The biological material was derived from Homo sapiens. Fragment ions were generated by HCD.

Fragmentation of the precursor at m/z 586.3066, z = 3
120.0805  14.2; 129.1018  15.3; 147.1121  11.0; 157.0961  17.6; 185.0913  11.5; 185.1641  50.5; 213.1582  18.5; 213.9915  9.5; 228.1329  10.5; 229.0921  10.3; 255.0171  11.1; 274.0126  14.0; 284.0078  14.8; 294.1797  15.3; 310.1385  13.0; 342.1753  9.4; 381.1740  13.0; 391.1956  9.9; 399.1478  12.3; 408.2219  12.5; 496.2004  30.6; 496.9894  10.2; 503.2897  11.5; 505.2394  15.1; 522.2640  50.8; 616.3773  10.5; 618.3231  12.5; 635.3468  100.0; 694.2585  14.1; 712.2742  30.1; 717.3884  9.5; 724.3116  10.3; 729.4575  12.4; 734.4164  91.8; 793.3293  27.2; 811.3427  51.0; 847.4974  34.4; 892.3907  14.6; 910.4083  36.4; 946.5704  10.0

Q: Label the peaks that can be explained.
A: 147.1121 [y1 +K], 294.1797 [y2 +F], 408.2219 [y3 +N], 522.2640 [y4 +N], 635.3468 [y5 +L], 734.4164 [y6 +V], 847.4974 [y7 +I], 946.5704 [y8 +V], 185.0913 [b2 +SP], 712.2742 [b7], 811.3427 [b8 +V], 910.4083 [b9 +V], 129.1018 [y1-H2O], 391.1956 [y3-NH3], 505.2394 [y4-NH3], 618.3231 [y5-NH3], 717.3884 [y6-NH3], 694.2585 [b7-H2O], 793.3293 [b8-H2O], 157.0961 [a2], 185.1641 [int VI-CO], 213.1582 [int VI], 228.1329 [int LN], 229.0921 [int NN], 310.1385 [int PPD], 342.1753 [int LNN], 381.1740 [int PPDA], 399.1478 [int PDAD], 496.2004 [int PPDAD], 120.0805 [F immonium]

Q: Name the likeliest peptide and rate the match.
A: SPPDADEVVIVLNNFK (99%)

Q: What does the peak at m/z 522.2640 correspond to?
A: m/z: 522.2640 | Ion: y4 | Description: the last 4 residues (NNFK), charge 1+